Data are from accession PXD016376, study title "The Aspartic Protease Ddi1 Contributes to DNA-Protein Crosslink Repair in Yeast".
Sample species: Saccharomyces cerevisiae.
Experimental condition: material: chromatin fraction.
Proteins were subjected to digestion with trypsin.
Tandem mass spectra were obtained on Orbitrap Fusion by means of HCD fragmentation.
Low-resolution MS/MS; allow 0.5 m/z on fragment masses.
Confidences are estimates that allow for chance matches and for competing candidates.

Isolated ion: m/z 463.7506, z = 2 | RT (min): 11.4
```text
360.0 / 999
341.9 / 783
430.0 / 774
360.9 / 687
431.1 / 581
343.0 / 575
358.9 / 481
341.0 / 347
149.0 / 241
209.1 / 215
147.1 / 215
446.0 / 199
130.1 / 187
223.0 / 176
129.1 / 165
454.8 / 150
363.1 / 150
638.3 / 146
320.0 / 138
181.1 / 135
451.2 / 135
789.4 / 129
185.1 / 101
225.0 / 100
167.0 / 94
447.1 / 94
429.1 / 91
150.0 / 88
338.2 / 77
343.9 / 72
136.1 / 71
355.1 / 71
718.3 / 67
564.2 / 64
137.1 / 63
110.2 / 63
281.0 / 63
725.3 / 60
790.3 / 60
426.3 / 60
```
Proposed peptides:
1. HAEILSEK, confident, 99%
Molecular formula: C40H67N11O14; Calculated monoisotopic mass: 925.4869 Da; Precursor error: -0.3 ppm; Explained intensity: 32%; Bonds covered: 6 of 7; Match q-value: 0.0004; Neutral mass: 925.487 Da
Peak identities: y1-H2O 129.1; y1-NH3 130.1; y1 147.1; a2 181.1; b2 209.1; b3-H2O 320.0; b3 338.2; y6++ 360.0; y3 363.1; b4 451.2; prec-H2O++ 454.8; b5 564.2; y6 718.3; y7 789.4; y7 isotope 790.3